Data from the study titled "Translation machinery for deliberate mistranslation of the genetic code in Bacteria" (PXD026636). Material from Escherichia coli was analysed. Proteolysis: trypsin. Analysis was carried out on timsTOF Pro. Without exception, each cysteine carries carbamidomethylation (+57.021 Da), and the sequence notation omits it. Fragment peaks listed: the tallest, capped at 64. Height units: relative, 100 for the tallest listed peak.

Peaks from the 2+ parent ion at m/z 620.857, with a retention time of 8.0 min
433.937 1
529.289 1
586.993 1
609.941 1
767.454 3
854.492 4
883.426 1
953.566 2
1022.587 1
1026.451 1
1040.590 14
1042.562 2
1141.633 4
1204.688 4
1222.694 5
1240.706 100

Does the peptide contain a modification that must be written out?
No reportable modification.

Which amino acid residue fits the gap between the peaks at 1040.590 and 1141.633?
The peaks are 101.043 apart, matching threonine (T) with residue mass 101.048.

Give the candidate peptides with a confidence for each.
{"VTSVSDKLHVR": "near certain"}

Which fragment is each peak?
  767.454 y6
  854.492 y7
  953.566 y8
  1022.587 y9-H2O
  1040.590 y9
  1141.633 y10
  1240.706 precursor

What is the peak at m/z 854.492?
m/z 854.492, ion y7, the last 7 residues (SDKLHVR), charge 1+.